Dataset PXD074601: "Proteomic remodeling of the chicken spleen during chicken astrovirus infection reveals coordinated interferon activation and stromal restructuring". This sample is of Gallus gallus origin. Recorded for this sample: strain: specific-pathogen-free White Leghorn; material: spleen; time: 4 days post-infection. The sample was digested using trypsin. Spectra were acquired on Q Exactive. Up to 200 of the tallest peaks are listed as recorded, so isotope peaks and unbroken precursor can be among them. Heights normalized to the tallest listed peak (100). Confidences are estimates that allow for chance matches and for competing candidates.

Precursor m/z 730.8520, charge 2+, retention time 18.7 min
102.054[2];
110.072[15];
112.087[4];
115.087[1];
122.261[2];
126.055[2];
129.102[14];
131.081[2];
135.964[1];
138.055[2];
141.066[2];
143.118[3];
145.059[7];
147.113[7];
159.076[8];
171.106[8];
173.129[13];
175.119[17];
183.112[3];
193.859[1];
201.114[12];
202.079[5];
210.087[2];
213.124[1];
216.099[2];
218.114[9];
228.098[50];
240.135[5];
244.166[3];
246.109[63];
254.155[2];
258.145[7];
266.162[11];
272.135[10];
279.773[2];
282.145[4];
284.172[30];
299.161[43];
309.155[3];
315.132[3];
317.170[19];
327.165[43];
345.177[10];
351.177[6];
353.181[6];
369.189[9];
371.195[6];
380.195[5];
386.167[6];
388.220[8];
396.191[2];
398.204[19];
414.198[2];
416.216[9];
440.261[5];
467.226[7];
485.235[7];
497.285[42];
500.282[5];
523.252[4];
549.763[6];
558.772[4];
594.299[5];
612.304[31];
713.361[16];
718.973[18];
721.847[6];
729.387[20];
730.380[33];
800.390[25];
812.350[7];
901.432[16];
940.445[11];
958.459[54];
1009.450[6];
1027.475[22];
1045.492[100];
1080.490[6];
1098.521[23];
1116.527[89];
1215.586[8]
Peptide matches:
- SGTVASGTSTN[Deamidated]GGVHK - firm
Modifications: deamidation on N11 | Theoretical neutral mass: 1459.6903 Da | Error: -0.6 ppm | Matched intensity: 72% | Bond coverage: 13 of 15 | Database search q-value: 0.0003 | Measured neutral mass: 1459.689 Da | Order taken from the database: S1-G2, G13-V14
Peak annotations: 110.072 immonium H, 129.102 y1-18, 131.081 internal GT-28, 141.066 internal GT-18, 145.059 b2, 147.113 y1, 159.076 internal GT, 216.099 internal ASG, 218.114 a3, 228.098 b3-18, 240.135 internal GTV-18, 246.109 b3, 258.145 internal GTV, 266.162 y2-18, 284.172 y2, 327.165 b4-18, 345.177 b4, 351.177 internal GGVH, 388.220 a5, 398.204 b5-18, 416.216 b5, 440.261 y4, 485.235 b6-18, 497.285 y5, 523.252 y11^2, 549.763 y12-18^2, 558.772 y12^2, 612.304 y6, 713.361 y7, 721.847 precursor-18^2, 800.390 y8, 901.432 y9, 940.445 y10-18, 958.459 y10, 1027.475 y11-18, 1045.492 y11, 1098.521 y12-18, 1116.527 y12, 1215.586 y13